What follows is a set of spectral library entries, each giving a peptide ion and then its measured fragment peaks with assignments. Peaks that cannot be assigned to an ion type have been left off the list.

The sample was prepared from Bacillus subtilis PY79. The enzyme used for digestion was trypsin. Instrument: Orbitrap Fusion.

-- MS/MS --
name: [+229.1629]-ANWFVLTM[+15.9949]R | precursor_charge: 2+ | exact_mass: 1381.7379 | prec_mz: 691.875
120.081	135 imm. F
175.120	294 y1+
230.171	757 intact tag
258.157	63 y2-CH4SO+
273.214	175 a1+
301.209	241 b1+
387.257	99 a2+
415.252	339 b2+
448.200	100 int. NWF
472.289	78 y4-CH4SO+
571.358	116 y5-CH4SO+
573.337	366 a3+
601.332	639 b3+
718.427	215 y6-CH4SO+
720.406	337 a4+
731.375	55 b4-NH3+
748.401	999 b4+
819.474	286 a5+
847.469	917 b5+
904.506	166 y7-CH4SO+
960.553	341 b6+
1018.550	331 y8-CH4SO+
1061.601	116 b7+
Chance of being right: 0.99

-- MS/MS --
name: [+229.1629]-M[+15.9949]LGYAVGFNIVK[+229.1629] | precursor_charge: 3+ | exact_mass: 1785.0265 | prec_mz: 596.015
120.081	382 imm. F
136.076	100 imm. Y
177.103	119 int. GF-CO
200.140	75 int. NI-CO
205.098	53 int. GF
228.135	36 int. NI
230.171	173 intact tag
262.120	78 int. FN
319.141	56 int. GFN
376.277	598 y1+
377.207	67 b1+
426.293	24 b2-CH4SO+
432.226	17 int. GFNI
475.346	999 y2+
483.315	65 b3-CH4SO+
490.292	47 b2+
547.313	238 b3+
588.430	210 y3+
646.379	199 b4-CH4SO+
682.382	117 a4+
685.447	49 y4-NH3+
702.474	191 y4+
710.377	499 b4+
717.416	335 b5-CH4SO+
753.419	63 a5+
781.414	779 b5+
816.485	168 b6-CH4SO+
832.517	21 y5-NH3+
849.542	31 y5+
852.488	38 a6+
873.506	245 b7-CH4SO+
880.483	230 b6+
889.537	68 y6-NH3+
906.564	81 y6+
937.504	432 b7+
1020.575	41 b8-CH4SO+
1056.577	19 a8+
1084.573	46 b8+
1134.617	104 b9-CH4SO+
1198.616	75 b9+
1247.701	18 b10-CH4SO+
Chance of being right: 0.99

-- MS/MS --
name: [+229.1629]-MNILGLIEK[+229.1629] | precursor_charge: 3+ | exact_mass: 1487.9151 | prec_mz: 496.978
230.171	236 intact tag
361.212	84 b1+
376.277	438 y1+
447.261	40 a2+
475.255	527 b2+
487.310	104 y2-H2O+
505.320	758 y2+
560.345	354 a3+
588.340	632 b3+
618.404	321 y3+
673.429	27 a4+
701.424	264 b4+
731.491	30 y4+
758.446	999 b5+
788.511	221 y5+
843.535	94 a6+
871.530	187 b6+
Chance of being right: 0.99

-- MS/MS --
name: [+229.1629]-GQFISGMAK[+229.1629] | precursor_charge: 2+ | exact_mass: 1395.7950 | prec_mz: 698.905
120.081	44 imm. F
230.171	661 intact tag
259.197	26 a1+
287.193	89 b1+
376.277	219 y1+
387.257	80 a2+
415.252	157 b2+
447.315	123 y2+
534.328	132 a3+
562.322	200 b3+
578.357	34 y3+
635.380	133 y4+
647.412	87 a4+
675.408	119 b4+
722.411	255 y5+
744.436	34 b5-H2O+
762.436	79 b5+
819.463	111 b6+
835.497	104 y6+
922.502	46 a7+
950.503	103 b7+
982.563	89 y7+
1021.536	37 b8+
1396.812	999 p+
Chance of being right: 0.99

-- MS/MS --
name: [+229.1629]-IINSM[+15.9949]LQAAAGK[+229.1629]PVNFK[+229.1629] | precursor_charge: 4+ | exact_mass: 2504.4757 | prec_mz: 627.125
120.081	109 imm. F
230.171	910 intact tag
315.261	99 a1+
343.256	164 b1+
376.278	999 y1+
456.341	168 b2+
557.363	83 int. AAGK[+229.1629]
637.390	145 y3+
640.390	413 b4-NH3+
787.427	237 b5-NH3+
833.512	482 y5+
1247.793	366 y7+
1318.831	420 y8+
1389.867	539 y9+
1460.905	591 y10+
1571.939	138 y11-NH3+
1588.967	136 y11+
Chance of being right: 0.99